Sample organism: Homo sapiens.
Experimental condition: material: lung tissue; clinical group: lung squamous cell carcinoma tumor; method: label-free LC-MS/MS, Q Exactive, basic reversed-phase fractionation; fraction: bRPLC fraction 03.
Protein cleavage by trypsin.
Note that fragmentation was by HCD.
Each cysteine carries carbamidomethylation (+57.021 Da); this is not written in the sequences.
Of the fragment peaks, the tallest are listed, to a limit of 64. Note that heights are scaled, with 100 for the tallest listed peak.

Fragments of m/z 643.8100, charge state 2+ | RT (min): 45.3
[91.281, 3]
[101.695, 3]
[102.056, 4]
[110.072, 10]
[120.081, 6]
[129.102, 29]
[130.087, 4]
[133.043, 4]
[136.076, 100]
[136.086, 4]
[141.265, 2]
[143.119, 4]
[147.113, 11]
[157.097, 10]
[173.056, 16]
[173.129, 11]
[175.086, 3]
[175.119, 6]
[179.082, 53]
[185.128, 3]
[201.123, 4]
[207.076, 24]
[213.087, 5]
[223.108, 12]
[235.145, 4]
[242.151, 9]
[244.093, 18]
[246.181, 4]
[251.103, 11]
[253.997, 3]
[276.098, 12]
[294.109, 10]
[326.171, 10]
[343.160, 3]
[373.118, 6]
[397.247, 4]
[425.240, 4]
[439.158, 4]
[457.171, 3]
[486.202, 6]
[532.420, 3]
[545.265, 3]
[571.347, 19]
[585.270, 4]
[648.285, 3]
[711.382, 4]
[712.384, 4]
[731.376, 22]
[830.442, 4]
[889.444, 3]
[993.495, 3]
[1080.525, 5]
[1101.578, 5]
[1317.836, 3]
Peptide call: [Carbamyl]-YSYVCPDLVK
How sure: 99%
Alternatives: none found
Formula: C58H87N13O18S
Calculated monoisotopic mass: 1285.6013 Da
Precursor error: +3.2 ppm
Matched intensity: 69%
Bonds covered: 7 of 9
From protein: Actin-related protein 3 (ACTR3, P61158)
Residues: 231-240
Organism: Homo sapiens
Precursor neutral mass: 1285.605 Da
Stretches of unproven order: P6-L8
Fragment assignments:
| m/z | ion |
|---|---|
| 129.102 | y1-H2O+ |
| 130.087 | y1-NH3+ |
| 133.043 | immonium C(cam) |
| 136.076 | immonium Y |
| 147.113 | y1+ |
| 179.082 | a1+ |
| 207.076 | b1+ |
| 213.087 | internal-PD |
| 223.108 | internal-SY-CO |
| 246.181 | y2+ |
| 251.103 | internal-SY |
| 276.098 | b2-H2O+ |
| 294.109 | b2+ |
| 326.171 | internal-PDL |
| 373.118 | internal-CPD |
| 425.240 | internal-PDLV |
| 439.158 | b3-H2O+ |
| 457.171 | b3+ |
| 486.202 | internal-CPDL |
| 571.347 | y5+ |
| 731.376 | y6+ |
| 830.442 | y7+ |
| 993.495 | y8+ |